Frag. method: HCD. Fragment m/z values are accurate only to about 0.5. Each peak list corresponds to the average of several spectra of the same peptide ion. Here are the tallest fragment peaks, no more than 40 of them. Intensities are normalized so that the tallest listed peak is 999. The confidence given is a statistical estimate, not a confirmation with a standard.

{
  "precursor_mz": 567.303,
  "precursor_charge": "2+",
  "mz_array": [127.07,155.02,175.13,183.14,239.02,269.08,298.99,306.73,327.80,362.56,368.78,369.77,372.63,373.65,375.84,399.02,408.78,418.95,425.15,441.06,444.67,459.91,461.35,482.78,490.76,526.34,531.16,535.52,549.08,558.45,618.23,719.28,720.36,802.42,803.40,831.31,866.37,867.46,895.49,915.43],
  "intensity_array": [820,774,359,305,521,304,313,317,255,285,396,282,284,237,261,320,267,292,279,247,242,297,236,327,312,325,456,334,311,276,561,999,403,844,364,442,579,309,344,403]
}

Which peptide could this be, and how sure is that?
{"GPIM(ox)TSASVVR": "99%"}

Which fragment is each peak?
719.28: y7; 127.07: a2; 155.02: b2; 866.37: y8; 618.23: y6; 531.16: y5; 720.36: y7 isotope; 175.13: y1; 867.46: y8 isotope; 558.45: p-H2O++

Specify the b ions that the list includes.
b2.